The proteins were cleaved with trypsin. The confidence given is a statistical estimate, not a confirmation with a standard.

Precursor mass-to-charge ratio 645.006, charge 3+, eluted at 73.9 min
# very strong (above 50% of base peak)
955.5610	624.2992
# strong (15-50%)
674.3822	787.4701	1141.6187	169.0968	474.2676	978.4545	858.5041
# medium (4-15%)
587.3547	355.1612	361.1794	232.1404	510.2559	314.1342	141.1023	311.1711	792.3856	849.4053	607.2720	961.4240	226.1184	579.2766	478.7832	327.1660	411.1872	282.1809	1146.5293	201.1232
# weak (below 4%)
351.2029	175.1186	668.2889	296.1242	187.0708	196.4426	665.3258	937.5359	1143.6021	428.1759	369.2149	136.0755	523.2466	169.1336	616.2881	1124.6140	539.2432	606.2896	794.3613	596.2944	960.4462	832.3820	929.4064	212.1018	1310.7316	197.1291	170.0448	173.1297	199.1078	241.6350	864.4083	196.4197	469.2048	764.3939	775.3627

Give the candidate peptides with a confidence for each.
PTDPVNPAGEPALSLLEGR
Chance of being right: 99%

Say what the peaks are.
internal-PA-CO 141.1023
internal-PA 169.0968
internal-PV-CO 169.1336
internal-LS-CO 173.1297
y1 175.1186
internal-GE 187.0708
internal-PV 197.1291
b2 199.1078
internal-LS 201.1232
internal-NP 212.1018
internal-PAG 226.1184
y2 232.1404
internal-PAL 282.1809
b3-H2O 296.1242
internal-PVN 311.1711
b3 314.1342
internal-PAGE 355.1612
y3 361.1794
internal-PALS 369.2149
b4 411.1872
y4 474.2676
b5 510.2559
y5 587.3547
b6-H2O 606.2896
b6-NH3 607.2720
b6 624.2992
y6 674.3822
a8 764.3939
b8-NH3 775.3627
y7 787.4701
b8 792.3856
b9-NH3 832.3820
b9 849.4053
y8 858.5041
y9 955.5610
b10-H2O 960.4462
b10-NH3 961.4240
b10 978.4545
y11 1141.6187

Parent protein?
ethanolamine-phosphate cytidylyltransferase (SMACR_05597, A0A8S8ZIR5), residues 3 to 21.

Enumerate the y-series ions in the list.
y1, y2, y3, y4, y5, y6, y7, y8, y9 and y11.